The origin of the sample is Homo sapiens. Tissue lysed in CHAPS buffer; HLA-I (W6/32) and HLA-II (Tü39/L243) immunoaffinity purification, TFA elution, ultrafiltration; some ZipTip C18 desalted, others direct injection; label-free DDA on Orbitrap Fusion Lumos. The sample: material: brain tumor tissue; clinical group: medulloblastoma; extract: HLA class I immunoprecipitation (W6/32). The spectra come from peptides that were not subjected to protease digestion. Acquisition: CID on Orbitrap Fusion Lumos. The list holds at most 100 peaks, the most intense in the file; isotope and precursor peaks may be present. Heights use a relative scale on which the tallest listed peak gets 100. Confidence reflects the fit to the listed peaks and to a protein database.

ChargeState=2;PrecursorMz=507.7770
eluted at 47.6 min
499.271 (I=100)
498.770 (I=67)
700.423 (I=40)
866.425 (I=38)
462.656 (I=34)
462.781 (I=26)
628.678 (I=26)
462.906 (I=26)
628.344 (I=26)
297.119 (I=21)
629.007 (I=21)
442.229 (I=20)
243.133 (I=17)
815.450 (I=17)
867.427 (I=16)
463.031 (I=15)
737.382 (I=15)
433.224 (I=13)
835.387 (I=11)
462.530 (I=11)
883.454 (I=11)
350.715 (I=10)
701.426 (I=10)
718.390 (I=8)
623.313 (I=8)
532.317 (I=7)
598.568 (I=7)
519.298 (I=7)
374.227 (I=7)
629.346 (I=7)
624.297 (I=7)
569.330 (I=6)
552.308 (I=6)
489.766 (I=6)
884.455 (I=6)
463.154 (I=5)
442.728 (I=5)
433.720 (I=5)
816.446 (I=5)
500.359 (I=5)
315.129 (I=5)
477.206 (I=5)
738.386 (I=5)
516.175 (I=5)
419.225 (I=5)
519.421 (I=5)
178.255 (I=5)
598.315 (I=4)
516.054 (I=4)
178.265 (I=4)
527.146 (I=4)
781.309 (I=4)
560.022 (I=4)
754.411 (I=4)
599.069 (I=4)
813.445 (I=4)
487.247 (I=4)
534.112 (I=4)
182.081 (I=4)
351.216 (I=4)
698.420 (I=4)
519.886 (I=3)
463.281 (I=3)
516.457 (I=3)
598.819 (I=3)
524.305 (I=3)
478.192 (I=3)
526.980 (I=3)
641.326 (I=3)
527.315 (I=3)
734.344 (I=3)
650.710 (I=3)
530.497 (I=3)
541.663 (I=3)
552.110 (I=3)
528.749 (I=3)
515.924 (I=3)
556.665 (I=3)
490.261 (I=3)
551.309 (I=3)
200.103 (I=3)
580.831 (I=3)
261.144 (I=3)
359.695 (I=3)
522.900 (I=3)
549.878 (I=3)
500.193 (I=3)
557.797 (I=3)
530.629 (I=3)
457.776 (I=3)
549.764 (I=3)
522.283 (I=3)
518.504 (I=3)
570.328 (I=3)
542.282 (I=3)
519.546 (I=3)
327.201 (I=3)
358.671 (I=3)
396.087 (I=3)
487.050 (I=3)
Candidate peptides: {"QADPTKLEL": 0.99}
Monoisotopic mass: 1013.5393 Da; Error: +0.1 ppm; Protein match: Pre-mRNA-splicing factor SLU7 (SLU7, O95391); Protein positions: 344-352; Taxon: Homo sapiens; Measured neutral mass: 1013.539 Da; Order not shown by the fragments: Q1-A2, P4-K6
Peak labels: 200.103 is b2, 243.133 is y2-H2O, 261.144 is y2, 297.119 is b3-H2O, 315.129 is b3, 327.201 is internal-PTK, 350.715 is y6^2+, 351.216 is y6^2+ M+1, 374.227 is y3, 433.224 is b8-H2O^2+, 442.229 is b8^2+, 442.728 is b8^2+ M+1, 498.770 is precursor-H2O^2+, 569.330 is internal-PTKLE, 570.328 is internal-PTKLE M+1, 623.313 is b6-H2O, 624.297 is b6-NH3, 641.326 is b6, 700.423 is y6, 701.426 is y6 M+1, 737.382 is b7-NH3, 738.386 is b7-NH3 M+1, 754.411 is b7, 815.450 is y7, 816.446 is y7 M+1, 866.425 is b8-NH3, 867.427 is b8-NH3 M+1, 883.454 is b8, 884.455 is b8 M+1